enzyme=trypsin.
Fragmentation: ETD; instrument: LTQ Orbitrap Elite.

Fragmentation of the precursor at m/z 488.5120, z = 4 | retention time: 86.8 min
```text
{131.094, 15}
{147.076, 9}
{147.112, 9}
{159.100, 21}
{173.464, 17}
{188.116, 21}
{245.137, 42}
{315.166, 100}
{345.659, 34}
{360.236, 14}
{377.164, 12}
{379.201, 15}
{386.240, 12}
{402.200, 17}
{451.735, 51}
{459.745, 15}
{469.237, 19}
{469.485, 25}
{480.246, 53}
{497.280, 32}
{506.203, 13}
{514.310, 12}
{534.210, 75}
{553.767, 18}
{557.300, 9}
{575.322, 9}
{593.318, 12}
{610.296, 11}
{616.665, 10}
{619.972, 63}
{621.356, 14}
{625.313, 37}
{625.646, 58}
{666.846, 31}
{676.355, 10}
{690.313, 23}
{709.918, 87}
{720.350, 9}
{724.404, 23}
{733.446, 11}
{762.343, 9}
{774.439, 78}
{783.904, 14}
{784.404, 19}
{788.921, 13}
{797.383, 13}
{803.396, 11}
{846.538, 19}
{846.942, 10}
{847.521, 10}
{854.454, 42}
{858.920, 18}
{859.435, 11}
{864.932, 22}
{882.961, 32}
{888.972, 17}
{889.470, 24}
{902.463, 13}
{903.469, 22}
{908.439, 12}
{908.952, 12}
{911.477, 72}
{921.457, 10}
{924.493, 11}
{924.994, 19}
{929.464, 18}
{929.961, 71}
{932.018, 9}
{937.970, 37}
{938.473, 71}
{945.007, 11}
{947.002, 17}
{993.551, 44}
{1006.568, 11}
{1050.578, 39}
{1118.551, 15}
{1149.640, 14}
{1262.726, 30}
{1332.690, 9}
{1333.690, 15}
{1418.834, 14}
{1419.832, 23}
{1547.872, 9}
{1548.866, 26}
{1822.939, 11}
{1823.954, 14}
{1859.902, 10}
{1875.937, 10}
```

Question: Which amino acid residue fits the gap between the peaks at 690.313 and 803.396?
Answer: A gap of 113.083 fits leucine or isoleucine (L/I), residue mass 113.084.

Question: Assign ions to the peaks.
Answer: y1 +K 147.112; z1 +K 131.094; z2 +G 188.116; z3 +G 245.137; z5 +EC[Carbamidomethyl] 534.210; z6 +R 690.313; z6 2+ 345.659; z7 +I 803.396; z7 2+ 402.200; z8 +V 902.463; z8 2+ 451.735; z9 2+ +G 480.246; z10 2+ +M[Oxidation] 553.767; z12 +LI 1332.690; z12 2+ 666.846; z14 2+ +HP 783.904; z16 2+ +IP 888.972; z17 2+ +A 924.493; z17 3+ 616.665; c4 386.240; c9 993.551; c9 2+ 497.280; c10 +G 1050.578; c11 +V 1149.640; c11 2+ 575.322; c12 +I 1262.726; c13 +R 1418.834; c13 2+ 709.918; c14 +E 1547.872; c14 2+ 774.439; c15 2+ +C[Carbamidomethyl] 854.454; c16 2+ +G 882.961; c17 2+ +G 911.477; z8+H 903.469; z12+H 1333.690; z14 2+ iso1 784.404; z16 2+ iso1 889.470; z17 2+ iso1 924.994; c13 iso1 1419.832

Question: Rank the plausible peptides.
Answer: SAIPHPLIM[Oxidation]GVIREC[Carbamidomethyl]GGK, probability 0.99

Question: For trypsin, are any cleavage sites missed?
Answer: The peptide has 1, after R13.

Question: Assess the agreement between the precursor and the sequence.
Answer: Theory gives m/z 488.5118; the error is then +0.5 ppm.